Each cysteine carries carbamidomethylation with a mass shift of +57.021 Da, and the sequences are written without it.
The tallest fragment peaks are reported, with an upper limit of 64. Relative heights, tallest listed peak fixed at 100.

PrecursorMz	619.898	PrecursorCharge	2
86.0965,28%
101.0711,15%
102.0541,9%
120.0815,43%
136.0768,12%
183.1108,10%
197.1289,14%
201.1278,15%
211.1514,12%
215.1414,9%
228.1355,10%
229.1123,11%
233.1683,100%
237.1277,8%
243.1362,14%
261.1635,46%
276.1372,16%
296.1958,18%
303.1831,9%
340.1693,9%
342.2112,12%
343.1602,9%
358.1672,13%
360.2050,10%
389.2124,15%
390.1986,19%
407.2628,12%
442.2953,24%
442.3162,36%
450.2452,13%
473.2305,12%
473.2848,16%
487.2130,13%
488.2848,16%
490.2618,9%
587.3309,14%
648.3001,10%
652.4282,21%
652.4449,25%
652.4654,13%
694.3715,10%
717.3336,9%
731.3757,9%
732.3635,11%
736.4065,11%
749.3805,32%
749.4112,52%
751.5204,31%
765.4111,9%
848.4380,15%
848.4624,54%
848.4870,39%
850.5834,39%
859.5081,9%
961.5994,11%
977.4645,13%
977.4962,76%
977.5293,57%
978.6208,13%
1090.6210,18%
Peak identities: 86.10 immonium L/I, 101.07 immonium Q, 120.08 immonium F, 233.17 a2, 261.16 b2, 296.20 int(VVP), 389.21 b3, 407.26 int(VPIP), 442.30 y4, 488.28 b4, 652.44 y6, 751.52 y7, 850.58 y8, 961.60 y9-NH3, 978.62 y9
Call: IFQVVPIPVVK
How sure: 99%
Mods: none | Molecular formula: C62H103N13O13 | Bonds covered: 5 of 10 | Measured neutral mass: 1237.781 Da

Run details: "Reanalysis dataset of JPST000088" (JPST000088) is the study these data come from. The sample analysed here came from Homo sapiens. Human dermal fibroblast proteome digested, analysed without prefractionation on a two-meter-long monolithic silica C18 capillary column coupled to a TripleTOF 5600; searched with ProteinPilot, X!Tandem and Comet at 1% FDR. The proteins were cleaved with trypsin. Data acquired on TripleTOF 5600.